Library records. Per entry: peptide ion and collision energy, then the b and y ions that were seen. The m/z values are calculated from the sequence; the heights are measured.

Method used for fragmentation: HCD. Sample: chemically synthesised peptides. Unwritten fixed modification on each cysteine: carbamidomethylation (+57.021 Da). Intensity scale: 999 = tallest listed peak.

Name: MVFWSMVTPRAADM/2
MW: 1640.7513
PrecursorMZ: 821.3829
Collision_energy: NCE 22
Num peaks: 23
150.058 42 y1
231.116 395 b2
265.085 62 y2
378.185 520 b3
563.261 42 y5
564.264 229 b4
632.794 83 y11++
651.296 208 b5
653.825 42 b11++
660.313 999 y6
689.344 83 b12++
706.328 416 y12++
746.857 62 b13++
761.361 999 y7
782.336 187 b6
860.429 624 y8
881.405 270 b7
982.453 229 b8
991.470 458 y9
1078.502 895 y10
1079.505 250 b9
1264.581 312 y11
1411.650 208 y12

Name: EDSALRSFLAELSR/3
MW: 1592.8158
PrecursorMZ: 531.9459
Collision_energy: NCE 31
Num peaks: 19
175.119 60 y1
245.077 70 b2
262.151 120 y2
288.161 40 y5++
344.703 20 y6++
375.235 340 y3
504.278 509 y4
539.804 160 y9++
575.315 999 y5
596.346 300 y10++
631.864 190 y11++
675.380 639 y12++
688.399 300 y6
732.894 200 y13++
759.363 20 b7
835.467 20 y7
906.432 80 b8
922.499 40 y8
1019.516 20 b9

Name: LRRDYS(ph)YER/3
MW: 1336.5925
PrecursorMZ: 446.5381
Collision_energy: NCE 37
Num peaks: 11
175.119 519 y1
213.650 150 b3++
234.116 10 y3++
270.192 40 b2
271.164 999 b4++
304.162 230 y2
352.696 70 b5++
426.294 20 b3
467.225 270 y3
541.320 10 b4
704.384 30 b5

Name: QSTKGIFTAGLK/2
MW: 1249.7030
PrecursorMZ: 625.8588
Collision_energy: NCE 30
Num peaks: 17
147.113 679 y1
216.098 170 b2
260.197 150 y2
317.146 70 b3
317.218 230 y3
388.255 180 y4
467.790 60 y9++
489.303 190 y5
518.313 50 y10++
561.830 250 y11++
636.372 350 y6
749.456 150 y7
806.477 999 y8
934.572 300 y9
991.521 70 b10
1035.620 220 y10
1122.652 60 y11

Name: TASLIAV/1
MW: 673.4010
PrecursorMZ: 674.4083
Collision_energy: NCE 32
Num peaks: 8
118.086 37 y1
173.092 389 b2
189.123 92 y2
260.124 943 b3
302.207 92 y3
373.208 999 b4
486.292 333 b5
557.329 92 b6

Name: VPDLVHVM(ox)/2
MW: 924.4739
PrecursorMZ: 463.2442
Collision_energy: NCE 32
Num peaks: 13
166.053 120 y1
197.128 30 b2
265.122 100 y2
312.155 20 b3
331.187 30 b6++
402.181 230 y3
413.710 999 y7++
425.239 40 b4
501.249 90 y4
614.333 180 y5
661.367 140 b6
729.360 440 y6
826.413 250 y7

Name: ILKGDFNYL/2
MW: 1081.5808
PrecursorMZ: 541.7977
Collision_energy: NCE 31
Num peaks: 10
132.102 529 y1
227.175 200 b2
295.165 490 y2
394.719 90 b7++
527.319 130 b5
674.387 250 b6
788.430 999 b7
856.420 380 y7
951.493 200 b8
969.504 180 y8

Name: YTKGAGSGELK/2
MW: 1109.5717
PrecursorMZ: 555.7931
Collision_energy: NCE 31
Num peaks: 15
147.113 340 y1
260.197 240 y2
265.118 170 b2
423.738 779 y9++
450.235 70 b4
474.261 470 y10++
521.272 50 b5
533.293 50 y5
590.314 150 y6
661.352 140 y7
718.373 999 y8
846.468 430 y9
851.389 140 b9
947.516 70 y10
964.473 40 b10

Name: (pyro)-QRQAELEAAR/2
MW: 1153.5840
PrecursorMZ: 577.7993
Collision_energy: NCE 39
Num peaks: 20
175.119 999 y1
246.156 120 y2
268.140 669 b2
298.643 40 b5++
317.193 639 y3
355.185 30 b6++
396.199 80 b3
419.706 30 b7++
446.236 380 y4
455.225 20 b8++
467.236 90 b4
559.320 619 y5
596.279 509 b5
688.362 350 y6
709.363 250 b6
759.400 390 y7
838.405 569 b7
887.458 270 y8
909.442 280 b8
980.480 160 b9